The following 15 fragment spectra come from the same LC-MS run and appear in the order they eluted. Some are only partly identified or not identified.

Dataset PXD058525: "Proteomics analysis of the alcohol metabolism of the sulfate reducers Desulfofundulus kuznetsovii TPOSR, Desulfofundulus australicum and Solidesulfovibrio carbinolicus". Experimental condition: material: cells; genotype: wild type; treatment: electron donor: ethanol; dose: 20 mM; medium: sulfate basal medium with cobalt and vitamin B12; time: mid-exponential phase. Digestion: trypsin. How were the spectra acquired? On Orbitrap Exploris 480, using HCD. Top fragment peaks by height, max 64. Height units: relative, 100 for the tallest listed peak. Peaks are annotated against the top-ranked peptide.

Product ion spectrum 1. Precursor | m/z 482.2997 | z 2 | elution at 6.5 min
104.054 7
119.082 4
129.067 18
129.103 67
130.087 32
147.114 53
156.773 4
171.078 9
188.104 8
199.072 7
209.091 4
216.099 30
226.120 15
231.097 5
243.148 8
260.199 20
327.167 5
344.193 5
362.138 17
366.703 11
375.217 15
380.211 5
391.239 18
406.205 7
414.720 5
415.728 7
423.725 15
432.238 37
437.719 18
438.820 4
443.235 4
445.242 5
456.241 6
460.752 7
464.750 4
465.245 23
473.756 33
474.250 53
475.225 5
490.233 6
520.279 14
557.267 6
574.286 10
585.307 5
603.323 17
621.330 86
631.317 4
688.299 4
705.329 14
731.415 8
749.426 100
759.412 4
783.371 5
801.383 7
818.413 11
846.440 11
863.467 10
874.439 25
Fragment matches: none made
Best match: unknown
Several fragments fit a peptide of similar m/z: TNKTEMLK [z=2] - y1 (147.114), b2 (216.099), y2 (260.199), b3 (344.193), y3 (391.239), b4 (445.242), y4 (520.279), b5 (574.286), y5 (621.330), y6 (749.426), b7 (818.413), y7 (863.467)

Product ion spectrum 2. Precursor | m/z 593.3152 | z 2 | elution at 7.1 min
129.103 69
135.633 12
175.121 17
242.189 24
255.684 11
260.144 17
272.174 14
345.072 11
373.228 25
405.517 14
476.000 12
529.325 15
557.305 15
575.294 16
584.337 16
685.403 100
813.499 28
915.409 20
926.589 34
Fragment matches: none made
Best match: no peptide assigned

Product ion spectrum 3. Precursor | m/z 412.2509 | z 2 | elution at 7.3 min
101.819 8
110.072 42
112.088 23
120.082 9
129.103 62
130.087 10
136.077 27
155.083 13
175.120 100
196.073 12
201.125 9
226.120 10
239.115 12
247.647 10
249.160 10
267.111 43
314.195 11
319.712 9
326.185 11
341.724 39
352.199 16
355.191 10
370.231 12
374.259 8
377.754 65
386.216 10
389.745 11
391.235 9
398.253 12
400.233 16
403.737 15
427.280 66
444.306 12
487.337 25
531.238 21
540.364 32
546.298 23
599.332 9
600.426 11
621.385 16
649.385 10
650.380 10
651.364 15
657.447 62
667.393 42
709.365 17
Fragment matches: none made
Best match: unknown

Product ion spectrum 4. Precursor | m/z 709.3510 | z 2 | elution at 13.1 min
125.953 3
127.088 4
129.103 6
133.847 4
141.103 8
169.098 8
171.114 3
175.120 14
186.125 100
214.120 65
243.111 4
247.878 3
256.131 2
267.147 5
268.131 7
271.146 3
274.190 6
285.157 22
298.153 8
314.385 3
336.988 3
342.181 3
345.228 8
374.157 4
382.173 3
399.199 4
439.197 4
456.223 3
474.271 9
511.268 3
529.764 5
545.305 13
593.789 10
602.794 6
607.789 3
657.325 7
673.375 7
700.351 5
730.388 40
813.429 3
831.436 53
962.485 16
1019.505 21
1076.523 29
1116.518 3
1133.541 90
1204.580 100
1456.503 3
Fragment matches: none made
Best match: none found

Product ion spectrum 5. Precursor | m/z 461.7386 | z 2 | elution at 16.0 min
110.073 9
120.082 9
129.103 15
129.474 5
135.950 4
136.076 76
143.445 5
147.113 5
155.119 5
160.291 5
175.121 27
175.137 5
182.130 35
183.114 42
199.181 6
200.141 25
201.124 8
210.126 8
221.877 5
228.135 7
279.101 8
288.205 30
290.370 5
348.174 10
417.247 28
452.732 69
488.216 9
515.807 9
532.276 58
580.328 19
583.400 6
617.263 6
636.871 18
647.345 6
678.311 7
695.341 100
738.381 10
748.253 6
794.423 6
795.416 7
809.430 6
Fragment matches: imm(Y) (136.076), y1 (175.121), a2 (200.141), b2-H2O (210.126), b2 (228.135), YD internal (279.101), y2 (288.205), y5^2 (348.174), y3 (417.247), precursor-H2O^2 (452.732), b4-H2O (488.216), y4 (532.276), b5-H2O (617.263), y5-NH3 (678.311), y5 (695.341)
Best match: QVYDELR
Assignment confidence: highly likely
Theoretical neutral mass: 921.4556 Da
Protein: MerR family DNA-binding transcriptional regulator (C3Y92_15650, A0A4P6HPA6)
Stretches of unproven order: Q1-V2

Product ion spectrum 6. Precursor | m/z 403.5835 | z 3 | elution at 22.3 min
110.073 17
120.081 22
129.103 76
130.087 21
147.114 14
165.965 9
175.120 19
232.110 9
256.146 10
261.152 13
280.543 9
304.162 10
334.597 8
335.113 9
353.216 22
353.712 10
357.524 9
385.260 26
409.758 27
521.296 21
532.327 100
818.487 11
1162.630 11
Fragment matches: imm(H) (110.073), y1-H2O (129.103), y1-NH3 (130.087), y1 (147.114), b4^2 (261.152), b6^2 (353.216), b7^2 (409.758), b4 (521.296), b7 (818.487)
Best match: NRLHLALMLK
Assignment confidence: highly likely
Theoretical neutral mass: 1207.7223 Da
Protein: Energy-dependent translational throttle protein EttA (ettA, A0A4P6I299)
Stretches of unproven order: N1-H4, L5-A6, M8-L9

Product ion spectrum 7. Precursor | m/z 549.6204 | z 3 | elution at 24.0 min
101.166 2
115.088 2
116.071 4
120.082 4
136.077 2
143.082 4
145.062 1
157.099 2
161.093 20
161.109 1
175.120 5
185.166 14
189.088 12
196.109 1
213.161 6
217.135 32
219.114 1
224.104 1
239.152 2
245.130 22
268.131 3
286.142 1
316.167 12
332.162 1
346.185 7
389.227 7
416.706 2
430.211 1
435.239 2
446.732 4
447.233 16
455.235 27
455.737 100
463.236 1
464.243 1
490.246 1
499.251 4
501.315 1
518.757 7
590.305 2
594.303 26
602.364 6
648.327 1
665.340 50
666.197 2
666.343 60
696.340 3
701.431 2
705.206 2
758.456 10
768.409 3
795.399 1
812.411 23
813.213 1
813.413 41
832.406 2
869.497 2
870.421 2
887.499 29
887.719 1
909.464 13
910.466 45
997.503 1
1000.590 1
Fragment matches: imm(F) (120.082), y1 (175.120), b2-NH3 (239.152), y6^2 (389.227), y7^2 (446.732), y9^2 (590.305), y11^2 (696.340), b7 (870.421)
Best match: VRPDWTDDRAFLR
Assignment confidence: about even
Probable second peptide in the scan: TSPFAFTGNR [z=2] - b2 (189.088), b3 (286.142), y3 (346.185), y4 (447.233), y5 (594.303), y6 (665.340), y7 (812.411), y8 (909.464)

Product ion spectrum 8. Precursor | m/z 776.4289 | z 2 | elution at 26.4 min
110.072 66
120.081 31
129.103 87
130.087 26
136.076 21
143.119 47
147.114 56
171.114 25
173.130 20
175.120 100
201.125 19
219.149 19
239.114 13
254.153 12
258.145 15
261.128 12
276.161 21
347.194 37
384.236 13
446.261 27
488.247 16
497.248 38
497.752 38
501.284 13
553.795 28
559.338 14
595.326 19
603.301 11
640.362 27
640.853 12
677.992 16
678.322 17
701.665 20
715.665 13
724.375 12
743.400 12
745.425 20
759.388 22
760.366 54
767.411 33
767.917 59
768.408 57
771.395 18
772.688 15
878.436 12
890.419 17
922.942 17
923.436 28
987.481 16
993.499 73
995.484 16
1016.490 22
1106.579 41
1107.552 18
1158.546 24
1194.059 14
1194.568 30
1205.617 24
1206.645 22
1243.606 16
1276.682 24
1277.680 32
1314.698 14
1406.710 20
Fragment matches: y1-H2O (129.103), y1-NH3 (130.087), y1 (147.114), y2-H2O (258.145), y3 (347.194), b3 (384.236), y4 (446.261), b8-H2O^2 (488.247), b8^2 (497.248), b8^2+i (497.752), b9^2 (553.795), y5 (559.338), b5 (595.326), precursor-H2O^2 (767.411), precursor-NH3^2 (767.917), b8 (993.499), b9 (1106.579), b11 (1276.682), b11+i (1277.680)
Best match: QVRPNPWDIVAEK
Assignment confidence: highly likely
Theoretical neutral mass: 1550.8205 Da
Protein: Small ribosomal subunit protein bS1 (C3Y92_01540, A0A4P6HG13)
Stretches of unproven order: Q1-R3, P4-N5, P6-D8

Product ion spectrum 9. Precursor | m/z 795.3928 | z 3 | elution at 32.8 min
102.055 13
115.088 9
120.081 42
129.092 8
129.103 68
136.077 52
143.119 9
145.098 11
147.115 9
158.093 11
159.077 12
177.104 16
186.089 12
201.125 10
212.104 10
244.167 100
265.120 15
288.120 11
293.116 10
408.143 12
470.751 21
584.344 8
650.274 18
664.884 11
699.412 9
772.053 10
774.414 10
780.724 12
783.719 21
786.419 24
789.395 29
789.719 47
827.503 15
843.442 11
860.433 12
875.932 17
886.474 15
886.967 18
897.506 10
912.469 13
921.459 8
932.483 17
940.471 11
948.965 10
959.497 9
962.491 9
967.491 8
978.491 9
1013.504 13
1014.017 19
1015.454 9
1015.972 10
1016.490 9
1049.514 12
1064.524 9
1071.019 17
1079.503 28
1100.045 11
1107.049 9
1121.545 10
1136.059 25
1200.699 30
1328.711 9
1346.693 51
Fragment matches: none made
Best match: no reliable match

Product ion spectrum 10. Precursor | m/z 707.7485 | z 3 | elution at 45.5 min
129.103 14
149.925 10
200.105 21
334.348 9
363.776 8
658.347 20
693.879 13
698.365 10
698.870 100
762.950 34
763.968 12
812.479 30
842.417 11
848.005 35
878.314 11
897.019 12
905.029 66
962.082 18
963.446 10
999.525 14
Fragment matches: b3 (200.105), y13^2 (762.950), y14^2 (812.479), y15^2 (848.005), y16^2 (905.029)
Best match: GAALNAVQIAELLLERGQVR
Assignment confidence: highly likely
Theoretical neutral mass: 2120.2066 Da
Protein: Aspartate-semialdehyde dehydrogenase (asd, A0A4P6HNH1)
Stretches of unproven order: G1-A3, Q8-R20

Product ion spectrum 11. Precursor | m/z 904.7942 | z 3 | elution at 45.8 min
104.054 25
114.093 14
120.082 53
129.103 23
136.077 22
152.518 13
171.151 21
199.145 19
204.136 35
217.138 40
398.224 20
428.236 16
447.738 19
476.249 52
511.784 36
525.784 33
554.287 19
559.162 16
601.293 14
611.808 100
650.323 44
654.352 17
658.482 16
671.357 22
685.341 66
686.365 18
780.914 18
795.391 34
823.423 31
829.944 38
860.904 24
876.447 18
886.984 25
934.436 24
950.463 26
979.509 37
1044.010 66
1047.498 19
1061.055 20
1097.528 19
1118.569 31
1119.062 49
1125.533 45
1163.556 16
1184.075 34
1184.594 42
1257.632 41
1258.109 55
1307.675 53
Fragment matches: imm(M) (104.054), imm(F) (120.082), imm(Y) (136.077), a2 (171.151), b2 (199.145), y14^2 (829.944), y17^2 (979.509), y18^2 (1061.055), y19^2 (1118.569), y19^2+i (1119.062), y20^2 (1184.075), y21^2 (1257.632)
Best match: VVFMDYGEIVESAPPLEFFRNPR
Assignment confidence: highly likely
Theoretical neutral mass: 2711.3418 Da
Protein: Amino acid ABC transporter ATP-binding protein (C3Y92_19270, A0A4V0YRB9)
Stretches of unproven order: G7-I9, V10-R23

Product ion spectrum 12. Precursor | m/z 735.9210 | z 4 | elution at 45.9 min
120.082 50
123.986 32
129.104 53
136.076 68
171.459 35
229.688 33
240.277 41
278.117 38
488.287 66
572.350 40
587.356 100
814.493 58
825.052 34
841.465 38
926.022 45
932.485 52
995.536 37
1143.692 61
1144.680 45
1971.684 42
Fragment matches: y1-H2O (129.104), imm(Y) (136.076), y5 (488.287), y6 (587.356), y8 (814.493), b18^2 (926.022)
Best match: VAKDIVSVVGDRELLGQALYNLVGNAVK
Assignment confidence: about even

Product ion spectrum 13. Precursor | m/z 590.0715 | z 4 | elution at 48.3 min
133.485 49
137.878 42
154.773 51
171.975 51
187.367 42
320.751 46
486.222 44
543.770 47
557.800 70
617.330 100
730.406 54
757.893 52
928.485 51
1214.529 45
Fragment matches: b9^2 (557.800), y5 (617.330), y6 (730.406), b12^2 (757.893)
Best match: KMVEREELVVWDILEDVVR
Assignment confidence: about even

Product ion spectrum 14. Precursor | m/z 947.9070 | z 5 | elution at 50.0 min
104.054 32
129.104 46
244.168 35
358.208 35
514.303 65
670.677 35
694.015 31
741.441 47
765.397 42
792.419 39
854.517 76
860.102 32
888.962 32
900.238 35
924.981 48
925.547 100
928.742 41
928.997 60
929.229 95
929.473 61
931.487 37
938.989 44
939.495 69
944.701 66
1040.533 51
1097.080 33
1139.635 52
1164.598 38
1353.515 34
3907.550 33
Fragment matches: none made
Best match: unidentified

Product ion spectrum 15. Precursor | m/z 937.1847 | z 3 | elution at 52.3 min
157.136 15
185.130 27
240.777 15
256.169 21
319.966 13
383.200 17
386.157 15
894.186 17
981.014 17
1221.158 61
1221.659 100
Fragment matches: a2 (157.136), b2 (185.130), b3 (256.169), y23^2 (1221.158), y23^2+i (1221.659)
Best match: LAALPDVAVVVSDLRMPGLDGVEFLGR
Assignment confidence: about even